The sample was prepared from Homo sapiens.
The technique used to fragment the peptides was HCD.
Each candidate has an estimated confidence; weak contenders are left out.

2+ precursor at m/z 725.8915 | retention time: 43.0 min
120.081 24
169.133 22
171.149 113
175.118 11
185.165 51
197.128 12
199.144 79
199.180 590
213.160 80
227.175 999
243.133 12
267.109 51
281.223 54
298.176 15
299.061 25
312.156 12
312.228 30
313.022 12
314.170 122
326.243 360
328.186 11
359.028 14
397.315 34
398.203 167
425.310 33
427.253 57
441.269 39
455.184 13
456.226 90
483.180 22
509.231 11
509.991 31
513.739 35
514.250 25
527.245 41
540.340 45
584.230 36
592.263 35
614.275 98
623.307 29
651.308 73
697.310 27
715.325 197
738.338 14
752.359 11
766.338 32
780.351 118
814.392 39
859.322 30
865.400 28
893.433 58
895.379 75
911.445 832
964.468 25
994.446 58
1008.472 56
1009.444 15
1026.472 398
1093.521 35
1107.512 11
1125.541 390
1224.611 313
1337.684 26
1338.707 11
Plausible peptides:
1) ILVVDPVTSEHEL [almost certain, 99%]
PTMs: none | Elemental formula: C65H107N15O22 | Precursor mass error: -2.1 ppm | Share of listed intensity explained: 87% | Bond coverage: 10 of 12 | Protein: Programmed cell death 1 ligand 1 (CD274, Q9NZQ7) | Protein's organism: Homo sapiens | Measured neutral mass: 1449.768 Da | Order not fixed by the main ion series: H11-L13
Ions assigned: 169.133 PV-CO internal, 171.149 VV-CO internal, 185.165 LV-CO internal, 197.128 PV internal, 199.144 VV internal, 199.180 a2, 213.160 LV internal, 227.175 b2, 243.133 y2-H2O, 267.109 EH internal, 298.176 PVT internal, 312.156 VDP internal, 312.228 LVV internal, 314.170 VVD internal, 326.243 b3, 397.315 a4, 398.203 y3, 425.310 b4, 427.253 LVVD internal, 455.184 TSEH internal, 456.226 y8^2+, 483.180 SEHE internal, 509.231 y4-H2O, 513.739 y9^2+, 514.250 PVTSE internal, 527.245 y4, 540.340 b5, 614.275 y5, 651.308 PVTSEH internal, 697.310 y6-H2O, 715.325 y6, 814.392 y7, 893.433 y8-H2O, 911.445 y8, 1026.472 y9, 1125.541 y10, 1224.611 y11, 1337.684 y12